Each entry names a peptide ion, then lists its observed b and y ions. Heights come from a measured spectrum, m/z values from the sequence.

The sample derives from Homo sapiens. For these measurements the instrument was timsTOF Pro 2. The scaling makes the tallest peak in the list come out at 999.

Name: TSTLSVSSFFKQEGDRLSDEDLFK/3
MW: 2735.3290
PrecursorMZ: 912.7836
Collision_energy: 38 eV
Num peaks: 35
290.135 615 b3
294.181 525 y2
403.219 666 b4
407.265 570 y3
490.251 621 b5
522.292 175 y4
561.793 446 y9^2
589.319 327 b6
647.817 423 y11^2
651.335 615 y5
676.351 401 b7
712.339 62 y12^2
776.368 841 y13^2
840.415 564 y14^2
853.394 367 y7
910.452 231 b9
913.950 243 y15^2
966.478 333 y8
987.484 632 y16^2
1031.000 632 y17^2
1043.508 305 b19^2
1057.520 305 b10
1074.516 886 y18^2
1122.579 350 y9
1124.050 999 y19^2
1165.543 327 b21^2
1167.566 604 y20^2
1185.615 152 b11
1222.085 564 b22^2
1224.108 666 y21^2
1274.632 378 y22^2
1294.627 231 y11
1295.619 339 b23^2
1318.148 339 y23^2
1442.716 327 b13

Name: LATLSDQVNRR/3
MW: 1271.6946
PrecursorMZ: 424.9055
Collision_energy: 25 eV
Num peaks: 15
331.220 117 y2
336.699 602 y5^2
394.212 107 y6^2
437.728 787 y7^2
445.263 164 y3
486.292 80 b5
494.270 791 y8^2
544.331 154 y4
544.794 728 y9^2
549.799 181 b10^2
580.313 999 y10^2
672.390 109 y5
787.417 228 y6
874.449 76 y7
987.533 95 y8

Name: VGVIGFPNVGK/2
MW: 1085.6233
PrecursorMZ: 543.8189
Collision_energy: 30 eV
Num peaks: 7
256.166 989 b3
514.298 578 y5
661.367 421 y6
718.388 930 y7
784.435 225 b8
831.472 999 y8
987.562 539 y10

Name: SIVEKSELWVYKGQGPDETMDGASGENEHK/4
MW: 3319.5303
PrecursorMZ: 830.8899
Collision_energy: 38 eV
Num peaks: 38
284.172 444 y2
300.192 619 b3
328.654 500 y5^2
357.164 396 y6^2
429.234 706 b4
443.748 674 b8^2
464.710 658 y9^2
522.223 872 y10^2
527.257 714 y4
557.329 531 b5
586.322 539 b10^2
587.743 420 y11^2
638.267 817 y12^2
644.361 476 b6
656.300 420 y5
713.321 999 y6
731.901 714 b12^2
760.302 174 y14^2
773.404 420 b7
800.353 595 y7
837.339 182 y16^2
871.390 674 y8
886.488 928 b8
928.412 507 y9
929.879 428 y18^2
958.991 452 b17^2
1023.513 396 b18^2
1043.439 785 y10
1072.567 412 b9
1074.036 682 b19^2
1075.458 333 y20^2
1124.992 626 y21^2
1139.557 159 b20^2
1171.636 71 b10
1174.479 491 y11
1197.070 531 b21^2
1334.699 357 b11
1339.095 738 y24^2

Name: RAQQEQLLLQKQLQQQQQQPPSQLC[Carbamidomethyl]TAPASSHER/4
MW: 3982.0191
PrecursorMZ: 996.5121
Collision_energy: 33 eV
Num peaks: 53
392.191 451 y7^2
427.709 234 y8^2
427.728 231 b7^2
441.220 191 y3
478.233 247 y9^2
484.263 97 b4
484.270 145 b8^2
528.253 193 y4
540.812 392 b9^2
558.249 419 y10^2
604.841 231 b10^2
613.305 107 b5
614.791 309 y11^2
615.284 166 y5
668.888 244 b11^2
678.820 218 y12^2
686.322 201 y6
732.918 510 b12^2
741.364 142 b6
770.862 164 y14^2
783.374 177 y7
789.460 172 b13^2
819.389 999 y15^2
853.489 180 b14^2
854.411 81 y8
854.448 196 b7
883.418 140 y16^2
917.518 183 b15^2
947.447 295 y17^2
967.532 301 b8
981.548 166 b16^2
1011.477 252 y18^2
1045.577 51 b17^2
1075.506 161 y19^2
1080.616 118 b9
1109.606 126 b18^2
1115.490 132 y10
1139.535 252 y20^2
1173.635 132 b19^2
1203.564 196 y21^2
1208.675 156 b10
1228.574 164 y11
1260.106 129 y22^2
1324.136 210 y23^2
1356.632 105 y12
1388.183 193 y24^2
1434.776 218 b24^2
1443.665 67 y13
1464.828 124 b12
1508.755 110 y26^2
1565.297 148 y27^2
1600.833 244 b27^2
1637.770 105 y15

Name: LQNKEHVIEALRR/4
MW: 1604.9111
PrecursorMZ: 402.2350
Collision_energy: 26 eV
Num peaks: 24
242.150 104 b2
258.174 181 y4^2
322.696 244 y5^2
331.220 109 y2
356.193 86 b3
379.238 703 y6^2
428.772 529 y7^2
444.304 288 y3
484.288 54 b4
497.301 999 y8^2
515.341 408 y4
546.296 12 b9^2
561.823 646 y9^2
613.330 179 b5
625.870 386 y10^2
638.356 66 b11^2
644.384 527 y5
682.891 181 y11^2
750.389 25 b6
757.468 668 y6
849.458 83 b7
856.536 192 y7
993.595 36 y8
1122.638 51 y9

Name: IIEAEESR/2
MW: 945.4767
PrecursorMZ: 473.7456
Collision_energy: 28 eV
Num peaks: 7
262.151 270 y2
356.218 191 b3
391.194 119 y3
520.236 254 y4
591.273 632 y5
720.316 999 y6
833.400 272 y7

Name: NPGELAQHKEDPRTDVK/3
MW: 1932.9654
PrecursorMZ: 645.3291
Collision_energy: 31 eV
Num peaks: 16
246.181 306 y2
358.208 999 y6^2
398.167 391 b4
610.289 493 b11^2
612.820 293 y10^2
712.368 382 y12^2
715.410 457 y6
768.910 284 y13^2
833.431 373 y14^2
844.903 541 b15^2
847.406 160 b8
861.942 524 y15^2
910.469 382 y16^2
959.479 182 y8
1087.574 226 y9
1219.570 84 b11

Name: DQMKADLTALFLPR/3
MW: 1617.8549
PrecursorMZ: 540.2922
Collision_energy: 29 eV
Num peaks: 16
244.093 286 b2
272.172 276 y2
375.133 312 b3
385.256 421 y3
452.216 448 b8^2
532.324 999 y4
574.265 239 b5
622.872 307 y11^2
645.408 677 y5
689.292 494 b6
716.445 307 y6
802.376 609 b7
817.493 458 y7
903.424 172 b8
974.461 208 b9
1045.604 193 y9

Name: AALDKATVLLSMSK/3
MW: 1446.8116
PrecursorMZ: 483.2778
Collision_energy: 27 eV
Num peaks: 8
452.217 437 y4
565.301 679 y5
653.376 359 y12^2
678.385 543 y6
688.895 999 y13^2
770.441 456 b8
878.502 378 y8
949.539 184 y9

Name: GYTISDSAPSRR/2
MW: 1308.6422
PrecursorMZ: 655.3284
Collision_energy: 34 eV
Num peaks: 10
322.140 545 b3
418.252 999 y3
515.305 507 y4
522.256 318 b5
637.283 280 b6
673.374 454 y6
875.433 681 y8
988.517 235 y9
1089.565 583 y10
1135.538 189 b11

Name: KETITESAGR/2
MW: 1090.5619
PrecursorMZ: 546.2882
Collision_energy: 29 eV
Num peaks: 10
258.145 480 b2
303.178 759 y3
359.193 759 b3
390.210 413 y4
519.252 797 y5
620.300 634 y6
702.367 432 b6
733.384 874 y7
834.432 682 y8
963.474 999 y9

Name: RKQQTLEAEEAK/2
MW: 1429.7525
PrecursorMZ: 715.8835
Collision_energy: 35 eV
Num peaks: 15
218.150 873 y2
413.262 487 b3
476.235 999 y4
541.320 756 b4
547.272 327 y5
642.368 369 b5
676.315 806 y6
755.452 596 b6
789.399 252 y7
884.495 554 b7
955.532 445 b8
1018.505 487 y9
1084.575 839 b9
1213.617 168 b10
1284.654 403 b11